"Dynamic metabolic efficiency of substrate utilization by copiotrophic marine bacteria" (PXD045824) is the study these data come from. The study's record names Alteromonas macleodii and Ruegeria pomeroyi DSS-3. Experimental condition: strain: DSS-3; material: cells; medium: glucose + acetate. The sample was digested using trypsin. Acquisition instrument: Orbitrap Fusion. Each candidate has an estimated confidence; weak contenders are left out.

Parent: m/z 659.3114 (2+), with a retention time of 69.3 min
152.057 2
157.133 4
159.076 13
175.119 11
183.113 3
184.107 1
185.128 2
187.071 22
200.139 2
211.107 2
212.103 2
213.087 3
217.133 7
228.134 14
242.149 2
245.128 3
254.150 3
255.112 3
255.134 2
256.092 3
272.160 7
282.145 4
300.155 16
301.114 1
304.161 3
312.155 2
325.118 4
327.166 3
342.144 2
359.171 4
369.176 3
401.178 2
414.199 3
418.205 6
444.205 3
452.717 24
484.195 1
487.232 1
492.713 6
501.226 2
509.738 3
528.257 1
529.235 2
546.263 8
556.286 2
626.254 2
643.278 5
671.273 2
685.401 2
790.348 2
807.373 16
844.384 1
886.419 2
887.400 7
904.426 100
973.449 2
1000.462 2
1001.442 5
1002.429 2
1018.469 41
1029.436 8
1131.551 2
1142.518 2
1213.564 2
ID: DAINPFNQNER
Chance of being right: 99%
Chemical formula: C55H84N18O20
Mass error: -2.0 ppm
Matched intensity: 84%
Backbone bonds with an ion: 8 of 10
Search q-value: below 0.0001
Source protein: Uncharacterized protein (SPO3372, Q5LN40)
Measured neutral mass: 1316.608 Da
Stretches of unproven order: D1-A2, F6-N7
Fragment ions: 157.133 internal-AI-CO; 159.076 a2; 175.119 y1; 184.107 internal-NP-CO; 185.128 internal-AI; 187.071 b2; 200.139 internal-IN-CO; 212.103 internal-NP; 217.133 internal-PF-CO; 228.134 internal-IN; 245.128 internal-PF; 272.160 a3; 282.145 b3-H2O; 300.155 b3; 304.161 y2; 359.171 internal-NPF; 401.178 y3-NH3; 414.199 b4; 418.205 y3; 444.205 y7-NH3++; 452.717 y7++; 487.232 internal-PFNQ; 501.226 y8-NH3++; 509.738 y8++; 528.257 y4-H2O; 529.235 y4-NH3; 546.263 y4; 643.278 y5-NH3; 790.348 y6-NH3; 807.373 y6; 886.419 y7-H2O; 887.400 y7-NH3; 904.426 y7; 1000.462 y8-H2O; 1001.442 y8-NH3; 1018.469 y8; 1131.551 y9